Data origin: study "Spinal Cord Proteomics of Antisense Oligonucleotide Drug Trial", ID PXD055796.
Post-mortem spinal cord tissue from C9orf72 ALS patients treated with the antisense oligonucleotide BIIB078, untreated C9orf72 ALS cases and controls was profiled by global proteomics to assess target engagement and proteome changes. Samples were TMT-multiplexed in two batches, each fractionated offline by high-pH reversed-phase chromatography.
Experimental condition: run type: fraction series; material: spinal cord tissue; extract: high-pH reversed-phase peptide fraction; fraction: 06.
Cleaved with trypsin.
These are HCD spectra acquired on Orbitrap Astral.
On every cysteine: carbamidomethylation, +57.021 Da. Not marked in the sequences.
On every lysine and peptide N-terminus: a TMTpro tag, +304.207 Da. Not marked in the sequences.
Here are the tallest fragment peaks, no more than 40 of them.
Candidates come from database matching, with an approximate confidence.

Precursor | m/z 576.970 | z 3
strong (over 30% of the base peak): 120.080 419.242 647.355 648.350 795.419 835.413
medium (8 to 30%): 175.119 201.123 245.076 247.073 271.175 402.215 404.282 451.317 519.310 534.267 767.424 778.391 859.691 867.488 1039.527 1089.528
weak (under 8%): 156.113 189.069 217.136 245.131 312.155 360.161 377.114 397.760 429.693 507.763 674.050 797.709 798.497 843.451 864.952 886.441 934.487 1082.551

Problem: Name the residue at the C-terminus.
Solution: Arginine (R).

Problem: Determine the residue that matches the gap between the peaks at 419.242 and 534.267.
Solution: A gap of 115.025 fits aspartate (D), residue mass 115.027.

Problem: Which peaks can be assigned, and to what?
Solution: y1 175.119 | y3 419.242 | y4 534.267 | y5 647.355 | y6 778.391 | y7 835.413 | y8 934.487 | b1 404.282 | b2 519.310 | b3 648.350 | b4 795.419 | b7 1082.551 | y2-NH3 271.175 | y3-NH3 402.215 | a4 767.424 | precursor^2 864.952 | int. GM 189.069 | int. ML-CO 217.136 | int. DE 245.076 | int. ML 245.131 | int. DM 247.073 | int. MLD 360.161 | immonium F 120.080

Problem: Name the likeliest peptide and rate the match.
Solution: {"VDEFVGMLDMLR": "99%"}

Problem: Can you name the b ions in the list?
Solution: b1, b2, b3, b4 and b7.

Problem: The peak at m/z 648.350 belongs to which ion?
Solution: The peak at m/z 648.350 belongs to b3, i.e. the first 3 residues (VDE), charge 1+.

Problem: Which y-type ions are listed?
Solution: y1, y3, y4, y5, y6, y7 and y8.

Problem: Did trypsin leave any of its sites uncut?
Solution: No.